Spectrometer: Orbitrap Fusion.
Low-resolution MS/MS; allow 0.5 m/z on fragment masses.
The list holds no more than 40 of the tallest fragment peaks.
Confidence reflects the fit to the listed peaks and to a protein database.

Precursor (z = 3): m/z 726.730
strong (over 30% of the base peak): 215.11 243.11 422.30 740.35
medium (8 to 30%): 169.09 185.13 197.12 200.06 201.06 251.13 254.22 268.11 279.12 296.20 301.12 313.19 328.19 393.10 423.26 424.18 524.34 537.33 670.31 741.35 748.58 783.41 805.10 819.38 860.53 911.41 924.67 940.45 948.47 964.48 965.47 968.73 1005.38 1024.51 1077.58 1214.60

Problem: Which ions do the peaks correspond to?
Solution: y2 +VK[Label:13C(6)15N(2)] = 254.22 | y4 +PA = 422.30 | y5 +D = 537.33 | y10 = 1077.58 | y14(2+) = 748.58 | y15(2+) +I = 805.10 | y18(2+) +AQQ = 968.73 | b2 +EL = 243.11 | b7 = 740.35 | b3-18 = 296.20 | b4-18 = 424.18 | a2 = 215.11 | y9 or b9 = 964.48 | b11 or y11 = 1214.60 | y4 M+1 = 423.26 | b7 M+1 = 741.35

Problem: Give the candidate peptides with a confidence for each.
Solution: ELAQQIGSHHISLNIDPAVK[Label:13C(6)15N(2)]
Probability: 99%